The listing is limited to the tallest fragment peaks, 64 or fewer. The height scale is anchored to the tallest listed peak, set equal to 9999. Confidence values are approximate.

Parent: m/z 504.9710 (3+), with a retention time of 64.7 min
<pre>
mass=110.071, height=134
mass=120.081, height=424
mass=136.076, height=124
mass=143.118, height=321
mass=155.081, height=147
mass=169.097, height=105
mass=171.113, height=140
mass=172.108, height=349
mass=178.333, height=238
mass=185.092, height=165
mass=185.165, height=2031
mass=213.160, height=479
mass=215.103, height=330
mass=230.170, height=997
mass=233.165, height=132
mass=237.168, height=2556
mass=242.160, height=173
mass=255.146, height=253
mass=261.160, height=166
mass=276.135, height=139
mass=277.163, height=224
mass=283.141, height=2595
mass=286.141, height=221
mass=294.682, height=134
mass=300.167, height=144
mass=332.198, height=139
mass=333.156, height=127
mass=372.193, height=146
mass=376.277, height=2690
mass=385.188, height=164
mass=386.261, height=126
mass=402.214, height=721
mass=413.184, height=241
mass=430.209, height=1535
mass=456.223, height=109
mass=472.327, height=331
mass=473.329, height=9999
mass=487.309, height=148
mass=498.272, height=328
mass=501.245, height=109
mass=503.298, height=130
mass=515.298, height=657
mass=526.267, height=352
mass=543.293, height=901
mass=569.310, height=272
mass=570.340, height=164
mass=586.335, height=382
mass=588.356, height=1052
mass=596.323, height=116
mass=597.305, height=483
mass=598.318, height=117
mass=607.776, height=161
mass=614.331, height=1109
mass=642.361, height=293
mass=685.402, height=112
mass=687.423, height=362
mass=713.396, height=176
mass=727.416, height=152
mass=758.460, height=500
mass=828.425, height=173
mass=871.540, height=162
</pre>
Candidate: IVPGQFLAVDPK[TMT6plex]
Confidence: almost certain, 99%
Alternatives: n/a
Mods: a TMT 6/10/11-plex tag on K12
Error: -0.2 ppm
Cleavages seen: 7 of 11
Protein: Splicing factor 3B subunit 3 (SF3B3, Q15393)
Location: 115-126
Organism: Homo sapiens
Observed mass: 1511.891 Da
Stretches of unproven order: I1-V2, P3-F6
Ions assigned:
<pre>
mass=110.071, height=134 ?
mass=120.081, height=424 imm. F
mass=136.076, height=124 ?
mass=143.118, height=321 int AV-CO
mass=155.081, height=147 int PG
mass=169.097, height=105 ?
mass=171.113, height=140 int AV
mass=172.108, height=349 ?
mass=178.333, height=238 ?
mass=185.092, height=165 ?
mass=185.165, height=2031 a2
mass=213.160, height=479 b2
mass=215.103, height=330 int VD
mass=230.170, height=997 intact tag
mass=233.165, height=132 int FL-CO
mass=237.168, height=2556 y2 2+
mass=242.160, height=173 ?
mass=255.146, height=253 ?
mass=261.160, height=166 int FL
mass=276.135, height=139 int QF
mass=277.163, height=224 ?
mass=283.141, height=2595 int PGQ
mass=286.141, height=221 int AVD
mass=294.682, height=134 y3 2+
mass=300.167, height=144 ?
mass=332.198, height=139 int FLA
mass=333.156, height=127 int GQF
mass=372.193, height=146 ?
mass=376.277, height=2690 y1
mass=385.188, height=164 ?
mass=386.261, height=126 ?
mass=402.214, height=721 ?
mass=413.184, height=241 ?
mass=430.209, height=1535 int PGQF
mass=456.223, height=109 ?
mass=472.327, height=331 ?
mass=473.329, height=9999 y2
mass=487.309, height=148 ?
mass=498.272, height=328 ?
mass=501.245, height=109 ?
mass=503.298, height=130 ?
mass=515.298, height=657 ?
mass=526.267, height=352 ?
mass=543.293, height=901 int PGQFL
mass=569.310, height=272 ?
mass=570.340, height=164 y3-H2O
mass=586.335, height=382 ?
mass=588.356, height=1052 y3
mass=596.323, height=116 ?
mass=597.305, height=483 ?
mass=598.318, height=117 ?
mass=607.776, height=161 ?
mass=614.331, height=1109 int PGQFLA
mass=642.361, height=293 b6
mass=685.402, height=112 ?
mass=687.423, height=362 y4
mass=713.396, height=176 ?
mass=727.416, height=152 ?
mass=758.460, height=500 y5
mass=828.425, height=173 ?
mass=871.540, height=162 y6
</pre>

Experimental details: Organism of origin: Homo sapiens. Protease for the digest: trypsin. Acquired on Orbitrap Fusion Lumos with HCD.